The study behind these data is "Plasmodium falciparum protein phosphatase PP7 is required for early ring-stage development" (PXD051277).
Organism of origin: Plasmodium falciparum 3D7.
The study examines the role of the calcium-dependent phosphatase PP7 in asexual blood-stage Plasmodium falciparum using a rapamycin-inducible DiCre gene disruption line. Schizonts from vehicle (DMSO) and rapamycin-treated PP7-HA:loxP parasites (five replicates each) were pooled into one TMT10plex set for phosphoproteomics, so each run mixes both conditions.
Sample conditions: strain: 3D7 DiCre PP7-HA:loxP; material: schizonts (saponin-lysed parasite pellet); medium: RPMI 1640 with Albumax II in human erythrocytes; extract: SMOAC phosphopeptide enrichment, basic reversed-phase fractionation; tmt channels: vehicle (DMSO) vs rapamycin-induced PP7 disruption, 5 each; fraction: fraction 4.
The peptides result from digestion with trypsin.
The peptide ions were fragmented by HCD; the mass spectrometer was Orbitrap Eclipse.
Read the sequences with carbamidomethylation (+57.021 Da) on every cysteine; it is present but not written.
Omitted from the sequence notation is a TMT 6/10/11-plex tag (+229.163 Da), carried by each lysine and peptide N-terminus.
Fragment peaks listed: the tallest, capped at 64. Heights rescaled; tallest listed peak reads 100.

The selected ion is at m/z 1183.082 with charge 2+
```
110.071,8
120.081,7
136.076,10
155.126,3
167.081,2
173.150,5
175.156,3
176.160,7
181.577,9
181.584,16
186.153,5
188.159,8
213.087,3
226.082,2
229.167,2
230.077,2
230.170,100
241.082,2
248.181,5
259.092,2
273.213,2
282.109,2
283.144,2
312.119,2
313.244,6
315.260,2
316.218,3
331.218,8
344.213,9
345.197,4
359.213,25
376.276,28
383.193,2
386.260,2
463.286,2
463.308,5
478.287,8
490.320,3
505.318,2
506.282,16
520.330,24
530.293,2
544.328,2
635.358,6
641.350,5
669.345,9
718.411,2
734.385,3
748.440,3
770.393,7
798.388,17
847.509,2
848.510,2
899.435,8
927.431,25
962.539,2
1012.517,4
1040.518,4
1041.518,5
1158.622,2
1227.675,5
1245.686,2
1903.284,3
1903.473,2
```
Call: EFYEEIPS(+79.97)VDVIDGSK (99%)
Formula: C98[13C]8H164N19[15N]2O37P | Calculated mass: 2364.1544 Da | Share of listed intensity explained: 69% | Bonds covered: 13 of 15 | From protein: Uncharacterized protein (PF3D7_1319400, A0A5K1K826) | Organism: Plasmodium falciparum | Neutral mass: 2364.149 Da | Order not shown by the fragments: P7-V9
Marked peaks: 120.081 is immonium F; 136.076 is immonium Y; 230.170 is cleaved tag; 241.082 is int EE-H2O; 259.092 is int EE; 331.218 is a1; 359.213 is b1; 376.276 is y1; 463.308 is y2; 478.287 is a2; 506.282 is b2; 520.330 is y3; 635.358 is y4; 641.350 is a3; 669.345 is b3; 748.440 is y5; 770.393 is a4; 798.388 is b4; 847.509 is y6; 899.435 is a5; 927.431 is b5; 962.539 is y7; 1012.517 is a6; 1040.518 is b6; 1227.675 is y10-H3PO4